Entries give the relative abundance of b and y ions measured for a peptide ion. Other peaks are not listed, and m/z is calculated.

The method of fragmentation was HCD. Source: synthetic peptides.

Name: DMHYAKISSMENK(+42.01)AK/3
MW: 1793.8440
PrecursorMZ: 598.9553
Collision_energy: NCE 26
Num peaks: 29
147.1128 15 y1
218.1499 11 y2
247.0747 8 b2
373.6682 6 b6²⁺
381.6944 9 y6²⁺
384.1336 70 b3
388.2554 4 y3
425.2104 2 y7²⁺
430.2102 28 b7²⁺
468.7264 4 y8²⁺
473.7262 23 b8²⁺
502.2984 30 y4
525.2684 13 y9²⁺
547.1970 26 b4
589.3159 25 y10²⁺
618.2341 34 b5
624.8345 32 y11²⁺
631.3409 64 y5
647.2838 6 b11²⁺
706.3661 98 y12²⁺
746.3290 32 b6
762.3815 38 y6
774.8956 59 y13²⁺
789.3580 9 b13²⁺
824.8765 9 b14²⁺
849.4135 62 y7
859.4131 15 b7
936.4455 100 y8
1049.5295 13 y9

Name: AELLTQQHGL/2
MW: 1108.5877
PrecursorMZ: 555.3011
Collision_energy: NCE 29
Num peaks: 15
132.1019 9 y1
201.0870 74 b2
314.1711 51 b3
326.1823 23 y3
342.1772 2 y6²⁺
398.7192 5 y7²⁺
427.2551 5 b4
454.2408 9 y4
455.2613 10 y8²⁺
489.7538 4 b9²⁺
528.3028 2 b5
582.2994 14 y5
683.3471 100 y6
796.4312 59 y7
909.5153 42 y8

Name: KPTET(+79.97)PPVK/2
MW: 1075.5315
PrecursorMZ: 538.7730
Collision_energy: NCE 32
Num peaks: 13
147.1128 18 y1
226.1550 19 b2
246.1812 3 y2
327.2027 2 b3
343.2340 5 y3
440.2867 100 y4
456.2453 4 b4
474.7255 37 y8²⁺
621.3008 3 y5
637.2593 6 b5
750.3433 5 y6
930.4332 13 b8
948.4438 56 y8

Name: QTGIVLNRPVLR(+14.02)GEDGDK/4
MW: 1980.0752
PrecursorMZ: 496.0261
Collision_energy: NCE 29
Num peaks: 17
147.1128 11 y1
230.1135 3 b2
262.1397 1 y2
319.1612 11 y3
419.2299 5 y11³⁺
457.2443 9 y12³⁺
494.9390 44 y13³⁺
527.9617 100 y14³⁺
550.2908 5 y10²⁺
565.6564 11 y15³⁺
573.9882 2 b16³⁺
584.6636 52 y16³⁺
612.3305 13 b17³⁺
618.3462 14 y17³⁺
685.3628 2 y12²⁺
741.9048 4 y13²⁺
791.4390 4 y14²⁺

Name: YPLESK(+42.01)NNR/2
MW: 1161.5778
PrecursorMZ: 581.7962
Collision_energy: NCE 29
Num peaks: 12
175.1190 5 y1
261.1234 24 b2
289.1619 3 y2
374.2074 7 b3
403.2048 9 y3
451.7382 4 y7²⁺
500.2645 100 y8²⁺
503.2500 7 b4
660.3423 38 y5
789.3849 58 y6
902.4690 55 y7
999.5218 17 y8

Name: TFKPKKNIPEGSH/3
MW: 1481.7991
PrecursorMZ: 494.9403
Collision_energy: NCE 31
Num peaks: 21
156.0768 47 y1
243.1088 6 y2
263.6164 25 y5²⁺
300.1302 13 y3
320.1585 2 y6²⁺
365.7342 4 b6²⁺
377.2183 4 b3
422.7556 6 b7²⁺
429.1729 8 y4
441.2274 5 y8²⁺
479.2976 24 b8²⁺
505.2749 5 y9²⁺
526.2256 100 y5
553.8013 47 y10²⁺
602.3661 5 b5
639.3097 6 y6
664.3721 7 b12²⁺
753.3526 7 y7
881.4476 5 y8
957.5880 3 b8
1106.5953 5 y10

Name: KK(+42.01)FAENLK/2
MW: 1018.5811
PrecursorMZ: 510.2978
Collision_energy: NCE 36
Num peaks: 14
147.1128 69 y1
260.1969 32 y2
299.2078 35 b2
323.6816 1 b5²⁺
374.2398 36 y3
446.2762 13 b3
503.2824 19 y4
517.3133 17 b4
574.3195 39 y5
646.3559 37 b5
721.3879 100 y6
760.3988 44 b6
873.4829 12 b7
891.4935 61 y7

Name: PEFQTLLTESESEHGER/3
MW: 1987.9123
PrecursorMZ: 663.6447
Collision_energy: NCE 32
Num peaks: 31
175.1190 27 y1
227.1026 100 b2
249.6246 13 y4²⁺
304.1616 4 y2
357.6619 14 y6²⁺
361.1830 32 y3
374.1711 25 b3
422.1832 4 y7²⁺
465.6992 20 y8²⁺
498.2419 41 y4
502.2296 23 b4
530.2205 11 y9²⁺
580.7444 35 y10²⁺
603.2773 20 b5
627.2845 18 y5
637.2864 30 y11²⁺
693.8284 12 y12²⁺
714.3165 52 y6
716.3614 28 b6
744.3522 19 y13²⁺
808.3815 10 y14²⁺
829.4454 7 b7
843.3591 26 y7
881.9158 21 y15²⁺
930.3912 63 y8
946.4371 8 y16²⁺
1059.4337 44 y9
1160.4814 72 y10
1273.5656 31 y11
1386.6495 7 y12
1487.6973 10 y13

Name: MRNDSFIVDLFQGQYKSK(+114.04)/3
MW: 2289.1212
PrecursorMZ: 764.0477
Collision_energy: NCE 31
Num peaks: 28
261.1557 15 y1
348.1878 26 y2
376.1632 4 b6²⁺
432.7053 18 b7²⁺
476.2827 25 y3
476.7460 3 y7²⁺
482.2395 9 b8²⁺
517.2188 7 b4
539.7529 43 b9²⁺
550.2802 6 y8²⁺
596.2950 9 b10²⁺
604.2508 7 b5
639.3461 29 y4
751.3192 61 b6
762.3692 3 b13²⁺
767.4046 13 y5
824.4261 86 y6
864.4033 56 b7
952.4847 24 y7
963.4717 20 b8
1015.4937 5 b17²⁺
1078.4987 100 b9
1099.5531 26 y8
1191.5826 40 b10
1212.6372 4 y9
1327.6641 8 y10
1338.6511 15 b11
1426.7325 3 y11

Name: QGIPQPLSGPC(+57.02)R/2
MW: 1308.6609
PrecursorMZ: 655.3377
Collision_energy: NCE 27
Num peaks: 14
186.0873 15 b2
299.1714 46 b3
393.7000 3 y7²⁺
396.2242 2 b4
489.2238 5 y4
506.2556 48 y9²⁺
524.2827 3 b5
562.7977 4 y10²⁺
576.2559 5 y5
689.3399 1 y6
786.3927 50 y7
914.4512 3 y8
1011.5040 100 y9
1124.5881 2 y10

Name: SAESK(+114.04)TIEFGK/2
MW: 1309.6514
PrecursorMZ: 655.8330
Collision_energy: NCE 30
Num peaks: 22
147.1128 20 y1
159.0764 91 b2
204.1343 77 y2
288.1190 36 b3
351.2027 97 y3
375.1510 10 b4
468.7611 9 y7²⁺
480.2453 68 y4
512.2771 36 y8²⁺
576.7984 26 y9²⁺
593.3293 37 y5
612.3170 18 y10²⁺
617.2889 14 b5
694.3770 100 y6
718.3366 8 b6
831.4207 6 b7
936.5149 35 y7
960.4633 12 b8
1023.5469 81 y8
1107.5317 6 b9
1152.5895 34 y9
1164.5531 2 b10

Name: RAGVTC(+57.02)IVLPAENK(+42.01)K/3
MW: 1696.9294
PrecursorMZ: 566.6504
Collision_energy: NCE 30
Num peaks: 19
147.1128 5 y1
317.2183 3 y2
323.1605 4 b6²⁺
364.7005 37 y6²⁺
379.7025 13 b7²⁺
384.2354 2 b4
421.2425 7 y7²⁺
429.2367 7 b8²⁺
431.2613 5 y3
485.2831 2 b5
560.3038 6 y4
631.3409 9 y5
645.3137 34 b6
728.3937 100 y6
758.3978 49 b7
841.4778 22 y7
857.4662 49 b8
940.5462 7 y8
970.5502 15 b9

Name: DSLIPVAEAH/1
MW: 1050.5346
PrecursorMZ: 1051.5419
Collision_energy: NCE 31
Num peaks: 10
156.0768 17 y1
203.0663 4 b2
227.1139 23 y2
316.1503 24 b3
356.1565 13 y3
427.1936 25 y4
429.2344 9 b4
526.2871 5 b5
623.3148 100 y6
696.3926 4 b7